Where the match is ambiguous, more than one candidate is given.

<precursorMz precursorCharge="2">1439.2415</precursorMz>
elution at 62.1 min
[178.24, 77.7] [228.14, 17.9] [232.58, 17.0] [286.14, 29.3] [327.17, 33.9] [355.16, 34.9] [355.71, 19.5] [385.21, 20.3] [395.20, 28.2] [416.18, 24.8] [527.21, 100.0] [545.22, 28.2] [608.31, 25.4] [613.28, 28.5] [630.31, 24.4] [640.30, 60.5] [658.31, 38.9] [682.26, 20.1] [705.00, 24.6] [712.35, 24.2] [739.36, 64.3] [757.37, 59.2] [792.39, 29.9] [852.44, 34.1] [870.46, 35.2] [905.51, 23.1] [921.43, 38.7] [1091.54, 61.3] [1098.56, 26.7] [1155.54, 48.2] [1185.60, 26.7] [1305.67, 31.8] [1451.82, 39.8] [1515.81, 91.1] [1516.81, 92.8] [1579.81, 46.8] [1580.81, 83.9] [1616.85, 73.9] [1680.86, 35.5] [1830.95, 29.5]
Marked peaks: 395.20 is y3+, 608.31 is y6+, 1155.54 is y11+, 1579.81 is y15+, 1680.86 is y16+, 545.22 is b6+, 658.31 is b7+, 757.37 is b8+, 870.46 is b9+, 1098.56 is b11+, 792.39 is y8-CH4SO+, 1091.54 is y11-CH4SO+, 1305.67 is y13-CH4SO+, 1515.81 is y15-CH4SO+, 1616.85 is y16-CH4SO+, 1830.95 is y18-CH4SO+, 355.16 is b4-H2O+, 527.21 is b6-H2O+, 640.30 is b7-H2O+, 739.36 is b8-H2O+, 852.44 is b9-H2O+, 630.31 is a7+, 286.14 is internal GDI, 385.21 is internal VGDI, 1516.81 is y15-CH4SO+ iso1, 1580.81 is y15+ iso1
Possible sequences:
1. ESGVGDIVLLDVTPLTLGIETM[Oxidation]GGVM[Oxidation]TK (fairly high)
Molecular formula: C124H213N29O44S2; Theoretical neutral mass: 2876.4763 Da; Precursor error: -2.7 ppm; Bond coverage: 10 of 27; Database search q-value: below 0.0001; From protein: Chaperone protein DnaK (dnaK, A0A2G8I9B2); Measured neutral mass: 2876.468 Da; Order taken from the database: E1-D6, L10-D11, P14-L17, G18-M22, G23-V25, M26-K28

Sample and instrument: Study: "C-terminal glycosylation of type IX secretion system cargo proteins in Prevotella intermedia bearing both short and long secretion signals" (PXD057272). Sample source (organism): Prevotella intermedia ATCC 25611 = DSM 20706. Enzyme used for proteolysis: trypsin. Which instrument? Orbitrap Fusion Lumos.